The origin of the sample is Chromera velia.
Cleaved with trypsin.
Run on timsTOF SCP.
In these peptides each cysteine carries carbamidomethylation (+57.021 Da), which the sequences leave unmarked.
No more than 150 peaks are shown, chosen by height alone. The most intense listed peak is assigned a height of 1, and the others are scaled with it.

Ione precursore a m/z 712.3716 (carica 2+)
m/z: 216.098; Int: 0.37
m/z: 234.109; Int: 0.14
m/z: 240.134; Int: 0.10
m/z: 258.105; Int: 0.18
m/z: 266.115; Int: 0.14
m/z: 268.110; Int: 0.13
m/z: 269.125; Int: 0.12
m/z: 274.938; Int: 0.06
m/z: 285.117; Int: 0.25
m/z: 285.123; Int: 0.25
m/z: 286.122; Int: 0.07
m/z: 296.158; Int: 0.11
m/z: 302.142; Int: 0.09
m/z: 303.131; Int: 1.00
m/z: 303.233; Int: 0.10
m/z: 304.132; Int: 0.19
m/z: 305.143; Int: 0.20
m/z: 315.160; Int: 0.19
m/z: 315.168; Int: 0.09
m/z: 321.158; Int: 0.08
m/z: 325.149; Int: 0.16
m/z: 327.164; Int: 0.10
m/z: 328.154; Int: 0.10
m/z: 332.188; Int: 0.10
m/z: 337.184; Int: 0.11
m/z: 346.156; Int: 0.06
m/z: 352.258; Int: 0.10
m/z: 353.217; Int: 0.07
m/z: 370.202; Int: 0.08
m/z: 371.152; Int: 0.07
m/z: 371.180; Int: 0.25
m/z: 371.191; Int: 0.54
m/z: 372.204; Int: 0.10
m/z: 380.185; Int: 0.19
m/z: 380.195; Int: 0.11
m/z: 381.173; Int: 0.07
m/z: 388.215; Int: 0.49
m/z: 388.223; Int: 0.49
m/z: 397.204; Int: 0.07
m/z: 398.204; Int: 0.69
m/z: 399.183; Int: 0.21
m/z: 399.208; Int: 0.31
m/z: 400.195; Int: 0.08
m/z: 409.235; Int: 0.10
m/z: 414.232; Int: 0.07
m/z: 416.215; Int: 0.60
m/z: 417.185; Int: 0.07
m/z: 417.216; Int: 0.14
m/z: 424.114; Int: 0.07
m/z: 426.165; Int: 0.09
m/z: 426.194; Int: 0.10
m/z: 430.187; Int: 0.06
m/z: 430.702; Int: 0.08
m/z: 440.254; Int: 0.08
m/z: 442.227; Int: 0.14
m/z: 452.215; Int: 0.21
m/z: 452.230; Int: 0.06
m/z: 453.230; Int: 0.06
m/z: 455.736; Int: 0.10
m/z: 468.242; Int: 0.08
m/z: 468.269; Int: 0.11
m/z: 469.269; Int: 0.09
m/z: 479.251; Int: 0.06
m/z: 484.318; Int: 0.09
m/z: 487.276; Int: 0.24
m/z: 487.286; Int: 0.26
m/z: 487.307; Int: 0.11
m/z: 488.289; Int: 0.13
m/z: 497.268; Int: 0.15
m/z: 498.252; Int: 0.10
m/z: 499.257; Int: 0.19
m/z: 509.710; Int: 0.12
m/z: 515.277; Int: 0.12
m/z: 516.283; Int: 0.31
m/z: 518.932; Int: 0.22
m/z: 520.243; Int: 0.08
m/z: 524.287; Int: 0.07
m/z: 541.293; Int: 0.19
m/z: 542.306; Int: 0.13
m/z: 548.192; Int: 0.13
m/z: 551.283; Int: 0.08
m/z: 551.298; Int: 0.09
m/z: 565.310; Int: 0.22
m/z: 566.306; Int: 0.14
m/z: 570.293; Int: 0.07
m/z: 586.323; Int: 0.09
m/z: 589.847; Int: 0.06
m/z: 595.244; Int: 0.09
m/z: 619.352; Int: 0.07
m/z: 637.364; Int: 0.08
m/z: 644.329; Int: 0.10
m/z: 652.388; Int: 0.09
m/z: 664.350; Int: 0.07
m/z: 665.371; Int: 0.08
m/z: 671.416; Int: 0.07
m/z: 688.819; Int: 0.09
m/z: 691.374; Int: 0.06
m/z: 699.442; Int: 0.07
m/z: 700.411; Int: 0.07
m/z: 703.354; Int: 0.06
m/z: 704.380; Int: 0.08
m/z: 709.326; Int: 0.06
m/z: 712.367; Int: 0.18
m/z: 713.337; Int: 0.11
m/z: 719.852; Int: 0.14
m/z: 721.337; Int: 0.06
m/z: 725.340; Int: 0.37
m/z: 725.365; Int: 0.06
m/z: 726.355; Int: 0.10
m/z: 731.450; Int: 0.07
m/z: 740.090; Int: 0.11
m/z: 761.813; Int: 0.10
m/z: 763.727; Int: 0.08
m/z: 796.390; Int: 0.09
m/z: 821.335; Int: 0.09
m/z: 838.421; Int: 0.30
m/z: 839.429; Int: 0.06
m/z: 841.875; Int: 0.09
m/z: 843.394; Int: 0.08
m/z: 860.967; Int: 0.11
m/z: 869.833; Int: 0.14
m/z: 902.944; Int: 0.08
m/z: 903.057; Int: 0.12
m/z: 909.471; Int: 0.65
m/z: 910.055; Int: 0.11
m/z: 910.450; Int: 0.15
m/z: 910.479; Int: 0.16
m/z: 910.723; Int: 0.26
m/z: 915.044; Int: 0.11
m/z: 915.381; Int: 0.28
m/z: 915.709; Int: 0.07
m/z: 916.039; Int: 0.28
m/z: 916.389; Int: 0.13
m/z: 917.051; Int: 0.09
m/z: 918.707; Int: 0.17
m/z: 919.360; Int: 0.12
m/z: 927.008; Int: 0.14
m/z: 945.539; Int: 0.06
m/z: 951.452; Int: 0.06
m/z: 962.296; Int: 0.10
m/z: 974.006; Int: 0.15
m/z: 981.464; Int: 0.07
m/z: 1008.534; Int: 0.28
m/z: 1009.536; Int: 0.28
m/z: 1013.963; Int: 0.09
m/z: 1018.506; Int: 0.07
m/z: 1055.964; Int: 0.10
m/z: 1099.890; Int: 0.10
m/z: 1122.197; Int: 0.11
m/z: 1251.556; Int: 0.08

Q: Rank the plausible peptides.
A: TNSLVALCLNYR (prob. 99%)

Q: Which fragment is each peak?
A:
- b3, 303.131
- b4-H2O, 398.204
- y7, 909.471
- b4, 416.215
- b2, 216.098
- y5, 725.340
- b4-H2O 13C, 399.208
- y6, 838.421
- y8 13C, 1009.536
- y8, 1008.534
- a5, 487.286
- b3-H2O, 285.117
- y4, 565.310
- b4-NH3, 399.183
- b3 13C, 304.132
- y7 13C, 910.479
- b5-H2O, 497.268
- b4 13C, 417.216
- a5 13C, 488.289
- b5, 515.277
- b5-NH3, 498.252
- b6, 586.323
- internal NSL, 315.168
- y2-NH3, 321.158
- b3-H2O 13C, 286.122
- y6 13C, 839.429
- y3, 452.230

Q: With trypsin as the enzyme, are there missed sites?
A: It has none.

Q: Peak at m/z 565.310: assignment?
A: The annotation at m/z 565.310 is y4, which stands for the last 4 residues (LNYR), charge 1+.